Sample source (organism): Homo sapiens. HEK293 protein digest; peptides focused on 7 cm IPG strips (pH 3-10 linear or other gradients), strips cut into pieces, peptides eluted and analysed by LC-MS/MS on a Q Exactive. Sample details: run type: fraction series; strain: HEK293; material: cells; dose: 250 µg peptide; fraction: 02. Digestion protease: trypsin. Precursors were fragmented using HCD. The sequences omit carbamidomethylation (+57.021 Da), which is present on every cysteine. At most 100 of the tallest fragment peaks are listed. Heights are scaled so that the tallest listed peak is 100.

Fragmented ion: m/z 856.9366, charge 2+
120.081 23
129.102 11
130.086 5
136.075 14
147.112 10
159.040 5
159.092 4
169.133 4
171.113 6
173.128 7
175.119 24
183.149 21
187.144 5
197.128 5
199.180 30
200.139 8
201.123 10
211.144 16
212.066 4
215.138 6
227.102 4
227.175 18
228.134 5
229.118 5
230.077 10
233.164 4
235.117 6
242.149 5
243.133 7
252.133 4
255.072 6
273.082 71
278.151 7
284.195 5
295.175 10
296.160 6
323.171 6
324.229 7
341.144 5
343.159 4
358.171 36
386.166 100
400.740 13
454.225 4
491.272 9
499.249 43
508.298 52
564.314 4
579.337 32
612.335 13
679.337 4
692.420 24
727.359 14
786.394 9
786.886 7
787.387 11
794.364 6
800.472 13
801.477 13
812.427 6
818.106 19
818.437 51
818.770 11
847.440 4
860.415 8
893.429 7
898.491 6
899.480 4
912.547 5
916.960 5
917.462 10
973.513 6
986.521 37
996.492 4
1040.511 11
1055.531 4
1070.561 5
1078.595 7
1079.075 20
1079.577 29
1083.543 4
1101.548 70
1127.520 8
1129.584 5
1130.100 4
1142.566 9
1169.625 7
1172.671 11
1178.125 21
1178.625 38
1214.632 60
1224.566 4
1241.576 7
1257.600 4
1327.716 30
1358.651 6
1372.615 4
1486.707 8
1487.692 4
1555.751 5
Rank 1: (carb)-DNLLLDMYLAPHVR, 99%
Mods: carbamylation on the N-terminus | Molecular formula: C76H121N21O22S | Calculated mass: 1711.8716 Da | Precursor error: -7.5 ppm | Explained intensity: 52% | Bonds covered: 10 of 13 | Residues whose order the peaks leave open: M7-Y8, P11-V13
Fragment annotation: 136.075 = immonium Y, 159.040 = b1, 175.119 = y1, 199.180 = int LL-CO, 200.139 = int NL-CO, 201.123 = int LD-CO, 227.175 = int LL, 228.134 = int NL, 229.118 = int LD, 235.117 = int PH, 255.072 = b2-H2O, 273.082 = b2, 358.171 = a3, 386.166 = b3, 491.272 = y4-NH3, 499.249 = b4, 508.298 = y4, 579.337 = y5, 612.335 = b5, 692.420 = y6, 727.359 = b6, 986.521 = y8, 1083.543 = y9-H2O, 1101.548 = y9, 1214.632 = y10, 1327.716 = y11